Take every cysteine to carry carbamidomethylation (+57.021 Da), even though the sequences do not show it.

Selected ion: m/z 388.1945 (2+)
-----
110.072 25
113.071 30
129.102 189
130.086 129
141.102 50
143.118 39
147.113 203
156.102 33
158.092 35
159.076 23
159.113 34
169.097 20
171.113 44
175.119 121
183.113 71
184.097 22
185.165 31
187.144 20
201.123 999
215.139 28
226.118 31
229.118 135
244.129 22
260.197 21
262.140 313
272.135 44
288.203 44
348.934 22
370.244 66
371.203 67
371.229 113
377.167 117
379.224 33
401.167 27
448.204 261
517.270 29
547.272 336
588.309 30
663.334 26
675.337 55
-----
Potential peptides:
1. DLVADDK [99%]
PTMs: none
Measured neutral mass: 774.374 Da
Residues the ladder does not order: D1-L2
Fragment matches: y1-H2O at 129.102, y1-NH3 at 130.086, internal VA-CO at 143.118, y1 at 147.113, internal VA at 171.113, a2 at 201.123, b2 at 229.118, y2-H2O at 244.129, y2 at 262.140, y3 at 377.167, internal VADD at 401.167, y4 at 448.204, y5 at 547.272

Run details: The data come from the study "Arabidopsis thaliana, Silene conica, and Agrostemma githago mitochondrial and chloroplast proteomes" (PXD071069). Sample details: organism: Arabidopsis thaliana; strain: Col-0; material: purified chloroplasts from rosette leaves; time: about 9 weeks after sowing; medium: potting mix, short day (10 h light); extract: PreOmics iST lysis, S-trap tryptic digest. Cleavage enzyme: trypsin. Instrument and fragmentation method: Q Exactive HF, HCD.